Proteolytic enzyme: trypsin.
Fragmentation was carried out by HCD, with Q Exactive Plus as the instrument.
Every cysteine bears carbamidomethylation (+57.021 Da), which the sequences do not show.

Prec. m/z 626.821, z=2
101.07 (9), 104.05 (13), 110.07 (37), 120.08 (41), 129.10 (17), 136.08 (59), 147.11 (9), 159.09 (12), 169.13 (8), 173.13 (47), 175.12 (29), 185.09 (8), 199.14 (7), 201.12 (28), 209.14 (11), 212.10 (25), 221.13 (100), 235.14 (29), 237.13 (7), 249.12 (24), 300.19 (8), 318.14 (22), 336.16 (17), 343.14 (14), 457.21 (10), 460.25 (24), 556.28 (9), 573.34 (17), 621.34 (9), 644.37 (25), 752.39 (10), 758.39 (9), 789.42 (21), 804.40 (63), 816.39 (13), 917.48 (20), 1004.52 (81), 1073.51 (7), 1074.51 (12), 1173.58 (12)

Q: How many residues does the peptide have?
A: 11 amino acid residues.

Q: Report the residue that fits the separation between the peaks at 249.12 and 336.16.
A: Between the peaks lies a gap of 87.04, matching serine (S), for which the residue mass is 87.03.

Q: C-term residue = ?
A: Arginine (R)

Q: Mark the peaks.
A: 221.13 (a2), 1004.52 (y9), 804.40 (y7), 173.13 (internal-SL-CO), 120.08 (Imm-F), 175.12 (y1), 201.12 (internal-SL), 644.37 (y6), 460.25 (y4), 249.12 (b2), 318.14 (b3-H2O), 917.48 (y8), 336.16 (b3), 573.34 (y5)

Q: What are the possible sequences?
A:
1) TFSLCALGIDR, probability 99%

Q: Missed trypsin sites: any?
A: No, none.